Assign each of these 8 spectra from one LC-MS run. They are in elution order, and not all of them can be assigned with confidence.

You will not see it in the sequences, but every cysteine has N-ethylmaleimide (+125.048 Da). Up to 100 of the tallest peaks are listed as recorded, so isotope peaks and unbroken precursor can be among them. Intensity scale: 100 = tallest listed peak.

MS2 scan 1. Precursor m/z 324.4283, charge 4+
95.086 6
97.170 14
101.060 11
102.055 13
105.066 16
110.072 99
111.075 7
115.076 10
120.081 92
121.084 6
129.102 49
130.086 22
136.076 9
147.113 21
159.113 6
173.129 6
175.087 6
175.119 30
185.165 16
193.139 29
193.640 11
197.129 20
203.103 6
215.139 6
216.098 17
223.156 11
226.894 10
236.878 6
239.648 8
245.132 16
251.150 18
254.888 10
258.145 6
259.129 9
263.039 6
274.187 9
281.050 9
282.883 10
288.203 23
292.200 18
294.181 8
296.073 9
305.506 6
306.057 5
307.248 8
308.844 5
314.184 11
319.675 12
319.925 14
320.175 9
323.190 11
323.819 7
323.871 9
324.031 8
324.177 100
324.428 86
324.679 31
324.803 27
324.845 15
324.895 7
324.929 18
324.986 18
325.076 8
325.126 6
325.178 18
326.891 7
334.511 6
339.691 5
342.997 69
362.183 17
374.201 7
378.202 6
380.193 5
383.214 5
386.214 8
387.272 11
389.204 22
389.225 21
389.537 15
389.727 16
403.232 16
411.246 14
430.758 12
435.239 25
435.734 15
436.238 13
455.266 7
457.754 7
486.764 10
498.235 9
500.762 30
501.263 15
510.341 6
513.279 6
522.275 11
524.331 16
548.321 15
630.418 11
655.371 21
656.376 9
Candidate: HLEHVRPMFK at M+1 (prob. 0.99)
Assigned peaks: 324.177 prec++++, 110.072 Imm-H, 120.081 Imm-F, 324.428 prec++++ isotope, 129.102 y1-H2O, 324.679 prec++++ 2nd isotope, 500.762 b8++, 435.239 b7++, 130.086 y1-NH3, 147.113 y1, 389.225 y6++, 251.150 b2, 362.183 b3-H2O, 389.727 y6++ isotope, 501.263 b8++ isotope, 319.925 prec-H2O++++ isotope, 102.055 Imm-E, 319.675 prec-H2O++++, 522.275 y4, 223.156 a2, 259.129 b4++, 320.175 prec-H2O++++ 2nd isotope, 386.214 y9+++, 294.181 y2, 457.754 y7++, 111.075 Imm-H isotope, 305.506 y7+++, 378.202 b6-NH3++, 121.084 Imm-F isotope, 258.145 b6+++, 380.193 b3, 339.691 y5++

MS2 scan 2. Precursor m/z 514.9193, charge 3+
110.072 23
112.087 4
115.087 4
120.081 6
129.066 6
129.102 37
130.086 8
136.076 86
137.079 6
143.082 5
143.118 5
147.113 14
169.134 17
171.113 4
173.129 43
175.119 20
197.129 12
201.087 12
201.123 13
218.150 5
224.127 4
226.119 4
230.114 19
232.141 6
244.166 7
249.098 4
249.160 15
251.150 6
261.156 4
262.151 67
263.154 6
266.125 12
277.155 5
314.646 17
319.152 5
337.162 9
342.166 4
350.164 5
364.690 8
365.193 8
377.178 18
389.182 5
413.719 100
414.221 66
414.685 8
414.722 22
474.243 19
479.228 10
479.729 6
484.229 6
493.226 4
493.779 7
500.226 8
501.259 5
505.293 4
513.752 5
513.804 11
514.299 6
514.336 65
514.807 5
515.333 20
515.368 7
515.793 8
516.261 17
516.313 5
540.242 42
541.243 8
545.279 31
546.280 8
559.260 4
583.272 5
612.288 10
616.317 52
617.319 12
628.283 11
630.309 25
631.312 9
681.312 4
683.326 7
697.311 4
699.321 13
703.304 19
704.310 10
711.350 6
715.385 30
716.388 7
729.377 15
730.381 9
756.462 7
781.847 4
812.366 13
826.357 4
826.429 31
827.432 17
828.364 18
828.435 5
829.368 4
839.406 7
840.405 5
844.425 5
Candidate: none found

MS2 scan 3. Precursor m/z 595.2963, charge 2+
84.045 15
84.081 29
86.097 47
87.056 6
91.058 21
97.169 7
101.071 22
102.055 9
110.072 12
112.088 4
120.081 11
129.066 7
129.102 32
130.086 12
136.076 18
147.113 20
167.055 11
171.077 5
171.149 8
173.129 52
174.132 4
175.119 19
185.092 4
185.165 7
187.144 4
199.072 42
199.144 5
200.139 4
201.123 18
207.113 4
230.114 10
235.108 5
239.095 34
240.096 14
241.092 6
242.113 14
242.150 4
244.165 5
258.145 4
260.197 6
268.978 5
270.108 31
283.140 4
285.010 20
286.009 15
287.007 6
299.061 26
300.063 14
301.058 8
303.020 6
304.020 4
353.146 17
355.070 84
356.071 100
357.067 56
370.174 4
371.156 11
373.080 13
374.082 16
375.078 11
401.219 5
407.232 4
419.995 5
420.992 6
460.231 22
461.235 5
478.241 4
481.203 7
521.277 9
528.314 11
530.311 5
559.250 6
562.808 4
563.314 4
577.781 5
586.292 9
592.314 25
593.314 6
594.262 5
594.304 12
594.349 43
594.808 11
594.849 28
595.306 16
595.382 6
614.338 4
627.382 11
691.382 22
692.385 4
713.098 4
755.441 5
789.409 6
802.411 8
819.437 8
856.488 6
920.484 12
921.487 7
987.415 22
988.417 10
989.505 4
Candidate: [Delta:H(2)C(2)]-DGATQVANM[Oxidation]IK (prob. 0.80)
Assigned peaks: 86.097 Imm-L/I, 199.072 b2, 129.102 y1-H2O, 270.108 b3, 84.081 Imm-K-NH3, 592.314 y5, 691.382 y6, 101.071 Imm-Q, 147.113 y1, 353.146 b4-H2O, 84.045 Imm-Q-NH3, 242.113 a3, 130.086 y1-NH3, 920.484 y8, 528.314 y5-CH4SO, 627.382 y6-CH4SO, 371.156 b4, 230.114 int GAT, 586.292 prec-H2O++, 521.277 y4, 802.411 y7-NH3, 819.437 y7, 481.203 b5-H2O, 921.487 y8 isotope, 260.197 y2, 87.056 Imm-N, 856.488 y8-CH4SO, 593.314 y5 isotope, 755.441 y7-CH4SO, 171.077 a2, 692.385 y6 isotope, 407.232 y3

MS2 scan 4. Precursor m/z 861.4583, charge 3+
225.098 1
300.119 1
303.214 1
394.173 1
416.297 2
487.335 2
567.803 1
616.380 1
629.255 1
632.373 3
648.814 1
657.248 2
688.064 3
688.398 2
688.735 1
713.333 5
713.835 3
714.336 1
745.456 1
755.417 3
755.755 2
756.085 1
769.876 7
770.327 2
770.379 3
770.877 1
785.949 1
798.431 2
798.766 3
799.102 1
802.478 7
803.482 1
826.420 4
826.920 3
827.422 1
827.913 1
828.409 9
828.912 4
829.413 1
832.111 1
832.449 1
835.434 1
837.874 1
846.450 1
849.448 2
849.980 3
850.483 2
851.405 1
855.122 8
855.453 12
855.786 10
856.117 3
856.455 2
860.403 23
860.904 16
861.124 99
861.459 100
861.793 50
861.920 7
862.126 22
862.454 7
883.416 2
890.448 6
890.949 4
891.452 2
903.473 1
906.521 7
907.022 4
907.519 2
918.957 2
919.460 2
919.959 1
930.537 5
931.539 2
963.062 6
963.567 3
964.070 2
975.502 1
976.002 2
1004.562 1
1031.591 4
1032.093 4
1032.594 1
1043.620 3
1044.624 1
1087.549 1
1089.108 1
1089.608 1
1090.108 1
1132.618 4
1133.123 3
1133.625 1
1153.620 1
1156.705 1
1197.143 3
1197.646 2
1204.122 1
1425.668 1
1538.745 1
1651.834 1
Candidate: STESDHLIQREELLQGISEIKR at M+1 (prob. 0.99)
Assigned peaks: 861.459 prec+++ isotope, 861.124 prec+++, 861.793 prec+++ 2nd isotope, 862.126 prec+++ 3rd isotope, 855.453 prec-H2O+++ isotope, 855.786 prec-H2O+++ 2nd isotope, 855.122 prec-H2O+++, 769.876 b13++, 906.521 y15++, 802.478 y7, 963.062 y16++, 890.448 b15++, 713.333 b12++, 930.537 y8, 826.420 b14++, 1031.591 y17++, 1032.093 y17++ isotope, 907.022 y15++ isotope, 1132.618 y19++, 890.949 b15++ isotope, 856.117 prec-H2O+++ 3rd isotope, 713.835 b12++ isotope, 1043.620 y9, 826.920 b14++ isotope, 798.766 y20+++ isotope, 963.567 y16++ isotope, 1133.123 y19++ isotope, 849.980 y14++, 755.417 y19+++, 632.373 y5, 770.379 b13++ isotope, 1197.143 y20++, 798.431 y20+++, 850.483 y14++ isotope, 931.539 y8 isotope, 755.755 y19+++ isotope, 657.248 b6, 1197.646 y20++ isotope, 416.297 y3, 918.957 b16++, 883.416 b8, 919.460 b16++ isotope, 907.519 y15++ 2nd isotope, 891.452 b15++ 2nd isotope, 976.002 b17++ isotope, 770.327 b7, 964.070 y16++ 2nd isotope, 803.482 y7 isotope, 1089.608 y18++ isotope, 1089.108 y18++, 714.336 b12++ 2nd isotope, 303.214 y2, 785.949 y13++, 756.085 y19+++ 2nd isotope, 1538.745 b13, 770.877 b13++ 2nd isotope, 1156.705 y10, 648.814 b11++, 1204.122 b21++, 745.456 y6, 1032.594 y17++ 2nd isotope, 300.119 b3-H2O, 919.959 b16++ 2nd isotope, 975.502 b17++, 1133.625 y19++ 2nd isotope, 629.255 a6, 827.422 b14++ 2nd isotope, 799.102 y20+++ 2nd isotope, 832.111 y21+++, 1090.108 y18++ 2nd isotope, 1044.624 y9 isotope, 1425.668 b12, 832.449 y21+++ isotope, 1651.834 b14

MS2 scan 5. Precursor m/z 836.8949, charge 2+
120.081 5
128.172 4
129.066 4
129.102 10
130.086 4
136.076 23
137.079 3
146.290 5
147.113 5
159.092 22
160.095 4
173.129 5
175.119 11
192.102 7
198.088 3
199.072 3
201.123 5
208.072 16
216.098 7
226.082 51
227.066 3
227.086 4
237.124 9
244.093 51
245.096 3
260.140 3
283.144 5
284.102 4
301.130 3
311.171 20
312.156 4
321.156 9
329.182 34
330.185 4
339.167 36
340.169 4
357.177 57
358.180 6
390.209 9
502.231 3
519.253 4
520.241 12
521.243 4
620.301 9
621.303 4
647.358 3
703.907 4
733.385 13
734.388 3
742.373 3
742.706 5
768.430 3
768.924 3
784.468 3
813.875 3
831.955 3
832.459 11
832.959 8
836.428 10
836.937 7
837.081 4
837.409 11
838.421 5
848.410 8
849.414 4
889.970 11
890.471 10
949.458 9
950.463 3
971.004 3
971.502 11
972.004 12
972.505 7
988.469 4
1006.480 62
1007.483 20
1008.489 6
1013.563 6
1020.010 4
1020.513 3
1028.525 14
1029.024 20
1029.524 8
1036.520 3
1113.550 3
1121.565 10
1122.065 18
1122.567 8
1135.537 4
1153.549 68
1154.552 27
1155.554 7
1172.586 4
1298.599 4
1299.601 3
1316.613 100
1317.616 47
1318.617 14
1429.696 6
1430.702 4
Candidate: [Acetyl]-NSIYFGTDLTESQR (prob. 0.85)
Assigned peaks: 1316.613 y11, 1153.549 y10, 1006.480 y9, 357.177 b3, 244.093 b2, 226.082 b2-H2O, 1317.616 y11 isotope, 339.167 b3-H2O, 329.182 a3, 1154.552 y10 isotope, 136.076 Imm-Y, 1007.483 y9 isotope, 1318.617 y11 2nd isotope, 733.385 y6, 520.241 b4, 175.119 y1, 949.458 y8, 620.301 y5, 390.209 y3, 848.410 y7, 1155.554 y10 2nd isotope, 216.098 a2, 358.180 b3 isotope, 1429.696 y12, 1008.489 y9 2nd isotope, 201.123 int SI, 120.081 Imm-F, 173.129 int SI-CO, 330.185 a3 isotope, 519.253 y4, 1135.537 y10-H2O, 988.469 y9-H2O, 849.414 y7 isotope, 340.169 b3-H2O isotope, 1430.702 y12 isotope, 129.066 a1, 1298.599 y11-H2O, 227.086 b2-H2O isotope, 521.243 b4 isotope, 621.303 y5 isotope, 245.096 b2 isotope, 950.463 y8 isotope, 1299.601 y11-H2O isotope, 227.066 b2-NH3, 502.231 b4-H2O, 734.388 y6 isotope, 137.079 Imm-Y isotope

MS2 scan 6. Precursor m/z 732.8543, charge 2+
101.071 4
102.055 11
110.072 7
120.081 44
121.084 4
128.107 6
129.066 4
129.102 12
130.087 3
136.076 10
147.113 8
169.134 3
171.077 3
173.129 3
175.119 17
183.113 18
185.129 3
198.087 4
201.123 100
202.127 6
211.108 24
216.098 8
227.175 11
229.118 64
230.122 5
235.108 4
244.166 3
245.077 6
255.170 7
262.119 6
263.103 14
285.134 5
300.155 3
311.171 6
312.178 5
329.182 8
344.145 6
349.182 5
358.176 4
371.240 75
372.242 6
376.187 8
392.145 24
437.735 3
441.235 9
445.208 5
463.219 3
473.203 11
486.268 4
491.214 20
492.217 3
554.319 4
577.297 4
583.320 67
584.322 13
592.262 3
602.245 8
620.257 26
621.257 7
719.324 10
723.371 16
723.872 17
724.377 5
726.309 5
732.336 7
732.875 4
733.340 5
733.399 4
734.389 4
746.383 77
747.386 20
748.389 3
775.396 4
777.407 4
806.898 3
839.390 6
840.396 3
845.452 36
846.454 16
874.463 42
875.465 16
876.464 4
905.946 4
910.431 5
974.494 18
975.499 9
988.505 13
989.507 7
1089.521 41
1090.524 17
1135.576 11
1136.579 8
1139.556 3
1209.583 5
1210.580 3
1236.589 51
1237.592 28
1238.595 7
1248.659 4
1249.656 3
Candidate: [Acetyl]-SVFDEVYPDPVR (prob. 0.70)
Assigned peaks: 201.123 a2, 746.383 y6, 371.240 y3, 583.320 y5, 229.118 b2, 1236.589 y10, 120.081 Imm-F, 1089.521 y9, 845.452 y7, 1237.592 y10 isotope, 620.257 b5, 392.145 int FDE, 211.108 b2-H2O, 491.214 b4, 747.386 y6 isotope, 974.494 y8, 1090.524 y9 isotope, 175.119 y1, 846.454 y7 isotope, 263.103 int FD, 584.322 y5 isotope, 102.055 a1, 473.203 b4-H2O, 719.324 b6, 136.076 Imm-Y, 975.499 y8 isotope, 602.245 b5-H2O, 376.187 b3, 1238.595 y10 2nd isotope, 621.257 b5 isotope, 344.145 int DEV, 372.242 y3 isotope, 202.127 a2 isotope, 245.077 int DE, 230.122 b2 isotope, 235.108 int FD-CO, 358.176 b3-H2O, 486.268 y4, 121.084 Imm-F isotope, 492.217 b4 isotope, 748.389 y6 2nd isotope, 463.219 a4, 592.262 a5

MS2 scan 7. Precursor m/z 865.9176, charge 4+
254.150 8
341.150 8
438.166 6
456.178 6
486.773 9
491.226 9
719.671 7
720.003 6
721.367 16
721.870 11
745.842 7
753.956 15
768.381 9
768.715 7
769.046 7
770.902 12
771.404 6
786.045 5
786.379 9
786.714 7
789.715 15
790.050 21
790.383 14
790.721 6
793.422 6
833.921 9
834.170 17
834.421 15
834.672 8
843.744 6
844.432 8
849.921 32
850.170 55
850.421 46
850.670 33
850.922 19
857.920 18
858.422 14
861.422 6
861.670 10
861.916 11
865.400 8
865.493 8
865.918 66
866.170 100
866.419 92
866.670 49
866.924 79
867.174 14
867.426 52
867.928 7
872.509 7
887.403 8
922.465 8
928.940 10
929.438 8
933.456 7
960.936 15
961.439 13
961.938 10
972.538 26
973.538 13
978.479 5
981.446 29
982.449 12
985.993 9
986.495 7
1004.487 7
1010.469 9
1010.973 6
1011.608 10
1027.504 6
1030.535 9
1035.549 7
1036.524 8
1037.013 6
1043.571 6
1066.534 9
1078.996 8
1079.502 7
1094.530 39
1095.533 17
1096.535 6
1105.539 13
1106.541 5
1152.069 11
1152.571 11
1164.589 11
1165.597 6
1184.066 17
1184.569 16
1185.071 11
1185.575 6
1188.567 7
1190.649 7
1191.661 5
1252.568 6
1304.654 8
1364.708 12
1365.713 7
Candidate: M[Oxidation]RDFGSTLGIPLHVFGPETHM[Dioxidation]TAICGMALGK (prob. 0.70); alternatively M[Oxidation]RDFGSTLGIPLHVFGPETHMTAICGM[Dioxidation]ALGK (prob. 0.15)
Assigned peaks under the best match: 866.170 prec++++ isotope, 866.419 prec++++ 2nd isotope, 865.918 prec++++, 850.170 prec-CH4SO++++ isotope, 866.670 prec++++ 3rd isotope, 850.421 prec-CH4SO++++ 2nd isotope, 1094.530 b10, 850.670 prec-CH4SO++++ 3rd isotope, 849.921 prec-CH4SO++++, 981.446 b9, 790.050 y21+++ isotope, 1184.066 y21++, 1095.533 b10 isotope, 1184.569 y21++ isotope, 721.367 b13++, 960.936 y17++, 789.715 y21+++, 790.383 y21+++ 2nd isotope, 961.439 y17++ isotope, 770.902 b14++, 982.449 b9 isotope, 1185.071 y21++ 2nd isotope, 861.916 prec-NH3++++ isotope, 721.870 b13++ isotope, 961.938 y17++ 2nd isotope, 861.670 prec-NH3++++, 1010.469 y18++, 491.226 b9++, 985.993 b18++, 1066.534 a10, 1030.535 b10-CH4SO, 887.403 y16++, 844.432 b15++, 1036.524 b19++, 1304.654 b12, 1078.996 y19++, 745.842 y13++, 986.495 b18++ isotope, 719.671 y19+++, 1079.502 y19++ isotope, 1010.973 y18++ isotope, 720.003 y19+++ isotope, 1185.575 y21++ 3rd isotope, 1027.504 b19-H2O++, 771.404 b14++ isotope, 790.721 y21+++ 3rd isotope, 861.422 prec-H2O++++, 1096.535 b10 2nd isotope, 1252.568 y11

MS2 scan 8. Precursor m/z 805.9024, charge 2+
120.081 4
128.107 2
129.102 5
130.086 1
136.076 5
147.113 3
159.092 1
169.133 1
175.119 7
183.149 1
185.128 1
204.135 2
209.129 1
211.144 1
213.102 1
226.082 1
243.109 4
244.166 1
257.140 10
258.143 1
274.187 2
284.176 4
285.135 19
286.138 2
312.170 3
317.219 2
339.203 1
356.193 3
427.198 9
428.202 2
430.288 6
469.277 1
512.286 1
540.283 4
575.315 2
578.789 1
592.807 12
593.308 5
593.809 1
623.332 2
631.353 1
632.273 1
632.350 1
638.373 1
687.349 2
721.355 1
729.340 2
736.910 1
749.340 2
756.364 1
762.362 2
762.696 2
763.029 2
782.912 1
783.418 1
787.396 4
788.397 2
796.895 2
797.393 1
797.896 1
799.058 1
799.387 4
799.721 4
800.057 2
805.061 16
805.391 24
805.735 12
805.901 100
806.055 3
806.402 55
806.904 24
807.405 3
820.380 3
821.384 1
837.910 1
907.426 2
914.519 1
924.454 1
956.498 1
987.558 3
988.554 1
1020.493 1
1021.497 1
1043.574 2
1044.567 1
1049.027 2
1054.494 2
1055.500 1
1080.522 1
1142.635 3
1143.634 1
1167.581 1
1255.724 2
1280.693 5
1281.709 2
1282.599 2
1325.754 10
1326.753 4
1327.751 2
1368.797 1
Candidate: [Delta:H(2)C(2)]-VWDLFYESDRVR (prob. 0.85)
Assigned peaks: 805.901 prec++, 806.402 prec++ isotope, 806.904 prec++ 2nd isotope, 592.807 y9++, 427.198 b3, 175.119 y1, 430.288 y3, 136.076 Imm-Y, 593.308 y9++ isotope, 540.283 b4, 120.081 Imm-F, 284.176 a2, 312.170 b2, 807.405 prec++ 3rd isotope, 907.426 y7-NH3, 1282.599 y10-NH3, 1054.494 y8-NH3, 796.895 prec-H2O++, 428.202 b3 isotope, 274.187 y2, 687.349 b5, 593.809 y9++ 2nd isotope, 1167.581 y9-NH3, 797.896 prec-H2O++ 2nd isotope, 159.092 Imm-W, 924.454 y7, 1055.500 y8-NH3 isotope, 797.393 prec-H2O++ isotope, 512.286 a4

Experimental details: The sample was taken from Drosophila melanogaster. Recorded for this sample: strain: S2R+; material: cells; genotype: control knockdown (lacZ dsRNA). Digestion protease: trypsin. The instrument was Q Exactive Plus, and the fragmentation method was HCD.